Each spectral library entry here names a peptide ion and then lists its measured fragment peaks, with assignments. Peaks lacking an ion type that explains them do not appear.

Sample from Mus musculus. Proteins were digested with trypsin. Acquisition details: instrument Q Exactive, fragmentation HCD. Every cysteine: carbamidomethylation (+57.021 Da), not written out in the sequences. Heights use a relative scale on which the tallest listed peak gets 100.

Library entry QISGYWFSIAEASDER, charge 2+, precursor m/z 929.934
136.075	65	imm. Y
175.119	18	y_1
214.156	60	a_2
304.160	100	y_2
506.218	17	y_4
777.338	32	y_7
977.448	74	y_9
1124.522	86	y_10
1310.595	70	y_11
1617.715	59	y_14
How sure: high

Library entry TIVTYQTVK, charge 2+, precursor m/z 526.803
129.102	18	y_1-H2O
130.086	10	y_1-NH3
136.076	30	imm. Y
147.112	16	y_1
173.128	7	internal VT-CO
187.144	100	a_2
197.128	4	b_2-H2O
201.123	7	internal VT
212.103	5	internal QT-H2O
215.139	19	b_2
230.115	2	internal QT
237.123	4	internal TY-CO
246.181	2	y_2
265.119	2	internal TY
292.130	7	internal YQ
296.198	2	b_3-H2O
347.228	10	y_3
375.165	6	internal TYQ-H2O
393.177	5	internal TYQ
457.277	2	y_4-H2O
458.262	4	y_4-NH3
475.289	2	y_4
494.224	2	internal TYQT
638.354	8	y_5
739.396	11	y_6
820.459	3	y_7-H2O
838.467	21	y_7
How sure: high

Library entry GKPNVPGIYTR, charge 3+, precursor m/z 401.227
127.087	6	internal PG-CO
136.076	51	imm. Y
155.081	27	internal PG
158.093	14	y_1-NH3
175.119	100	y_1
184.109	5	internal PN-CO
186.124	13	b_2
212.103	62	internal PN
259.140	10	y_2-NH3
266.151	5	b_3-NH3
268.166	9	internal PGI
276.165	18	y_2
283.177	5	b_3
311.171	30	internal PNV
353.698	12	y_6++
380.189	21	b_4-NH3
439.228	56	y_3
468.293	4	a_5
479.262	12	b_5-NH3
496.290	6	b_5
552.314	11	y_4
609.336	70	y_5
650.362	10	b_7
706.388	49	y_6
How sure: high

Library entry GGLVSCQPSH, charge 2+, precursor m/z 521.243
133.043	4	imm. C(cam)
156.077	66	y_1
169.098	2	internal VS-H2O
187.108	7	internal VS
200.139	34	a_3
225.098	11	y_2-H2O
228.134	78	b_3
243.109	25	y_2
248.069	13	internal SC
289.096	12	internal CQ
313.151	4	internal QPS
322.150	12	y_3-H2O
340.161	100	y_3
376.128	9	internal SCQ
450.210	9	y_4-H2O
451.193	22	y_4-NH3
468.219	2	y_4
628.250	8	y_5
697.271	2	y_6-H2O
698.253	3	y_6-NH3
715.284	49	y_6
814.351	15	y_7
How sure: high